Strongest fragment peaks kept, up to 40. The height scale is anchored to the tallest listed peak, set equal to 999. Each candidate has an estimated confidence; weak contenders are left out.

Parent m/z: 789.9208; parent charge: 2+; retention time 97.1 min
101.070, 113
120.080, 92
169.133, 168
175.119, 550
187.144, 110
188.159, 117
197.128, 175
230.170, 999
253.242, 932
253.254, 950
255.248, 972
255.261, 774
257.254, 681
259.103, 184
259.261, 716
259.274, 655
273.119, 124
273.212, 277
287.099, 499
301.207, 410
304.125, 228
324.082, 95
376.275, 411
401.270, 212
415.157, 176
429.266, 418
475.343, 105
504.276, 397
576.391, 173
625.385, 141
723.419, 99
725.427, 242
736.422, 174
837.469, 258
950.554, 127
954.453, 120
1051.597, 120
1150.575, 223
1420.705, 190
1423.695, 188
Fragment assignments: 175.119: y1 +R; 504.276: y4 +TID; 954.453: y8; 1150.575: y10 +PV; 301.207: b1 +(+229.16)-A; 429.266: b2 +Q; 625.385: b4 +PV; 273.119: y2-17; 273.212: a1; 401.270: a2; 101.070: Q immonium; 120.080: F immonium; 230.170: intact tag
Suggested sequence: (+229.16)-AQPVFTSDTIDR, probability 90%
Modifications: a TMT 6/10/11-plex tag on the N-terminus
Calculated mass: 1577.8252 Da
Precursor mass error: +1.2 ppm
Share of listed intensity explained: 30%
Bonds covered: 5 of 11
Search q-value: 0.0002
Organism: Mytilus galloprovincialis
Order not shown by the fragments: P3-V4, F5-D8, T9-D11

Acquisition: Sample from Mytilus galloprovincialis. Sample conditions: material: oocytes; multiplexed conditions: seawater control, DMSO 1.5 M, ethylene glycol 1.5 M, each cryoprotectant with flash freezing or monitored slow freezing; fraction: 3. Protease for the digest: trypsin. MS instrument: LTQ Orbitrap Elite.